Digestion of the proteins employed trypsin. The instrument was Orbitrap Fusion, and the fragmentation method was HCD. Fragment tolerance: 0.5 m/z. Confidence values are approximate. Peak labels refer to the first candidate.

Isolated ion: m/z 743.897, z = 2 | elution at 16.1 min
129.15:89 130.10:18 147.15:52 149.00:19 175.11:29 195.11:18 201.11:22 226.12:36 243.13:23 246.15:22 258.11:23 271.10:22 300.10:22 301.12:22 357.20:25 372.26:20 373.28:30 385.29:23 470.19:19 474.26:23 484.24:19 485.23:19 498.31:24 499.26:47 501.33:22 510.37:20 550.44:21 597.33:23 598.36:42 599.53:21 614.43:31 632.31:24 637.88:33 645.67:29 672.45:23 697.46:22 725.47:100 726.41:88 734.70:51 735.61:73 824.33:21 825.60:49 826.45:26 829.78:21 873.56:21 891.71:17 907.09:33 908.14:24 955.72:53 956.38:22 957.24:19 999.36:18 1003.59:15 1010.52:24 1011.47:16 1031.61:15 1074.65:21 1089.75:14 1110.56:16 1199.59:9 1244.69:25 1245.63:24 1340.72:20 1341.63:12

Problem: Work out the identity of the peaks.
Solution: 147.15 y1; 1003.59 y8; 1074.65 y9; 1244.69 y11; 243.13 b2; 300.10 b3; 484.24 b5; 597.33 b6; 1110.56 b10; 1340.72 b12; 129.15 y1-H2O; 258.11 y2-H2O; 226.12 b2-NH3; 385.29 a4; 734.70 parent-H2O++; 1245.63 y11 iso1; 1341.63 b12 iso1

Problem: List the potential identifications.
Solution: NQGLALERVETEK 99%

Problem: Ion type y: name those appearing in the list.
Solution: y1, y8, y9 and y11.

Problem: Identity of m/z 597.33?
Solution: m/z 597.33 represents b6, namely the first 6 residues (NQGLAL), charge 1+.

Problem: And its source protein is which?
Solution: Centromere-associated protein E (Cenpe, Q6RT24), residues 1164 to 1176.